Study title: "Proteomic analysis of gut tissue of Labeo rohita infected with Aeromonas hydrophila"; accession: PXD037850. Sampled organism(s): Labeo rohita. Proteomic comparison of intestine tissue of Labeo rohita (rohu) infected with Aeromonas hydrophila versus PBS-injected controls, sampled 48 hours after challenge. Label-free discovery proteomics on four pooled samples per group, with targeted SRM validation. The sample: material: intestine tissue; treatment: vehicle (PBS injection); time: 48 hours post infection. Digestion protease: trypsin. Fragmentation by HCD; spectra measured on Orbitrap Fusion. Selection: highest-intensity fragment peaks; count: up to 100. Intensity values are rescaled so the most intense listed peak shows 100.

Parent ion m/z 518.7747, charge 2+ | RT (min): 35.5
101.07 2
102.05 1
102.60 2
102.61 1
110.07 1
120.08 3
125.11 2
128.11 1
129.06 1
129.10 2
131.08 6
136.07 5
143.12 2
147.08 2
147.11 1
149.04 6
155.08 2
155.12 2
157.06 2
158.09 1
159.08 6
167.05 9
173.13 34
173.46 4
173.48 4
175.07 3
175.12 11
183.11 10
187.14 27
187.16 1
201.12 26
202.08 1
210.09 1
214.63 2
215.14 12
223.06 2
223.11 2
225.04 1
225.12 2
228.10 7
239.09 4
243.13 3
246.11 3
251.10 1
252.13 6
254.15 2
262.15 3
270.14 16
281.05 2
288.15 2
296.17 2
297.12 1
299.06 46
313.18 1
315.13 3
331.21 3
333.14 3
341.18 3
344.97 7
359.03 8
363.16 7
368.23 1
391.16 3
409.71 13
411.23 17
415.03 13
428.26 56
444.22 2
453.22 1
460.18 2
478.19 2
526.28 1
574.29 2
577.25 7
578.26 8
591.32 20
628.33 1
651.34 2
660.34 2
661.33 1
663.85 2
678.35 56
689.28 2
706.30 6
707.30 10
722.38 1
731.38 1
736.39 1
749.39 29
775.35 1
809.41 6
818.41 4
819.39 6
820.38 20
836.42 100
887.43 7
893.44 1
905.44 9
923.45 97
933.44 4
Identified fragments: [(175.12, "y1 +R"), (331.21, "y3 +GV"), (428.26, "y4 +P"), (591.32, "y5 +Y"), (296.17, "y5^2"), (678.35, "y6 +S"), (749.39, "y7 +A"), (836.42, "y8 +S"), (923.45, "y9 +S"), (201.12, "b2 +IS"), (288.15, "b3 +S"), (158.09, "y1-NH3"), (411.23, "y4-NH3"), (574.29, "y5-NH3"), (660.34, "y6-H2O"), (661.33, "y6-NH3"), (731.38, "y7-H2O"), (818.41, "y8-H2O"), (819.39, "y8-NH3"), (409.71, "y8-H2O^2"), (905.44, "y9-H2O"), (453.22, "y9-H2O^2"), (183.11, "b2-H2O"), (270.14, "b3-H2O"), (341.18, "b4-H2O"), (173.13, "a2"), (131.08, "int. SA-CO"), (147.08, "int. SS-CO"), (155.08, "int. PG"), (157.06, "int. SS-H2O"), (159.08, "int. SA"), (175.07, "int. SS"), (223.11, "int. SY-CO"), (228.10, "int. SSA-H2O"), (246.11, "int. SSA"), (251.10, "int. SY"), (254.15, "int. PGV"), (333.14, "int. SSAS"), (136.07, "Imm-Y")]
Proposed sequence: ISSASYPGVR, 0.99
PTMs: none
Monoisotopic mass: 1035.5349 Da
Bonds covered: 8 of 9
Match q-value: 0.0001
From protein: Type I cytoskeletal 18 (ROHU_030168, A0A498L7I0)
Organism: Labeo rohita
Residues whose order the peaks leave open: G8-V9